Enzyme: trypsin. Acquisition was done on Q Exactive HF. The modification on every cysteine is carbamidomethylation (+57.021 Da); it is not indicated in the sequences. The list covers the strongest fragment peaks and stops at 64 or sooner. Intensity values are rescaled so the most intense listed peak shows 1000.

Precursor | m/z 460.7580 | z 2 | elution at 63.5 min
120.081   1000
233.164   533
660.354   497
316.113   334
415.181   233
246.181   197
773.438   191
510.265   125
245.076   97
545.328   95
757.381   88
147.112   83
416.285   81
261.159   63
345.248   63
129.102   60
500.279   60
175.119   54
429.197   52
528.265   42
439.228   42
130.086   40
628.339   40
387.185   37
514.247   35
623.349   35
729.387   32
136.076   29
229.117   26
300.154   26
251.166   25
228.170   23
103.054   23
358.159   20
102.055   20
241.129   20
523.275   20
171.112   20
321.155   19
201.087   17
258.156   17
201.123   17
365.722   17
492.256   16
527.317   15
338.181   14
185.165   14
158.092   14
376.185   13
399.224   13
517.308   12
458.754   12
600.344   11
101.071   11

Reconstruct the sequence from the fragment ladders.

Given a precursor m/z of 460.7580 and a charge of 2+, the neutral mass equals 919.501 Da.

y series, read from the C-terminus, beginning at water plus a proton (19.018):
y1 147.112: +128.094 = K
y2 246.181: +99.069 = V
y3 345.248: +99.067 = V
y4 416.285: +71.037 = A
y5 545.328: +129.043 = E
y6 660.354: +115.026 = D
y7 773.438: +113.084 = L/I
MH+ exceeds the last y ion by 147.07, corresponding to F

From the N-terminus, the b series, with one proton (1.007) as its origin:
b2 261.159: +260.152 = a gap that could be F + L/I
b3 376.185: +115.026 = D

This spectrum was matched to FLDEAVVK, which has a computed mass of 919.501 Da. The steps do not tell L from I, so the letters chosen there are not shown by the ladders.

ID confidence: high, 99%
Labelled peaks: immonium E 102.06; immonium F 120.08; y1-H2O 129.10; y1-NH3 130.09; y1 147.11; internal-AV 171.11; internal-EA 201.09; internal-LD-CO 201.12; y2-H2O 228.17; internal-LD 229.12; a2 233.16; internal-DE 245.08; y2 246.18; b2 261.16; internal-EAV 300.15; internal-DEA 316.11; y3 345.25; internal-LDE 358.16; b3 376.19; internal-EAVV 399.22; internal-DEAV 415.18; y4 416.29; internal-LDEA 429.20; y5-H2O 527.32; y5 545.33; y6 660.35; y7 773.44
Probably mixed in: TRLEQEIATYR, charge 3, m/z 460.58; its peaks: y1 175.12; b2 258.16; y2 338.18; y3 439.23; b4 500.28; y4 510.27; y5 623.35; b5 628.34; b6 757.38